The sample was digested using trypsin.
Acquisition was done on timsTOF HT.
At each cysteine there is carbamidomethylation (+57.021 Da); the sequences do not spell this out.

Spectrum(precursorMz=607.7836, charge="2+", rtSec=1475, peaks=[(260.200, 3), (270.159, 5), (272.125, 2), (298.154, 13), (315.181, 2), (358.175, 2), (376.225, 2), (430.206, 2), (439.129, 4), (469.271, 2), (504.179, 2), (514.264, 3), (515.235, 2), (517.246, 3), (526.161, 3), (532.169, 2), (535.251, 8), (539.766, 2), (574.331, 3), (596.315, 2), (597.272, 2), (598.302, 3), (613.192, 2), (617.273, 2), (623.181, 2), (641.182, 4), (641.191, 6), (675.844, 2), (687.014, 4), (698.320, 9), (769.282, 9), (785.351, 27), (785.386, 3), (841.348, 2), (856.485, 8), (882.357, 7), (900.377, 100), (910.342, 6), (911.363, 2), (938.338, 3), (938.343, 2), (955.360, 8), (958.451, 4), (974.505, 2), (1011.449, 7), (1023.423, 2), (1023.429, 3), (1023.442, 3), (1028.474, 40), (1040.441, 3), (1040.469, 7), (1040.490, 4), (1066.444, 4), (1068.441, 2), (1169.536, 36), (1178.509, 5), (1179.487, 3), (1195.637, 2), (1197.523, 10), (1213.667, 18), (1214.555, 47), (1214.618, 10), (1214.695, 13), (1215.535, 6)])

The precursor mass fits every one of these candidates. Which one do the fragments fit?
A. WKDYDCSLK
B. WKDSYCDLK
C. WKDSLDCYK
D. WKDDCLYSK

Option B. Totals of matched b and y ions: 8 for A, 11 for B, 8 for C and 6 for D.

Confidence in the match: very high, 99%
Peak labels:
260.200,y2
298.154,b2-NH3
315.181,b2
430.206,b3
439.129,int. YCD
517.246,b4
526.161,int. DSYC
535.251,y4
698.320,y5
785.351,y6
882.357,y7-H2O
900.377,y7
938.338,b7-NH3
955.360,b7
1011.449,y8-NH3
1028.474,y8
1068.441,b8
1214.555,precursor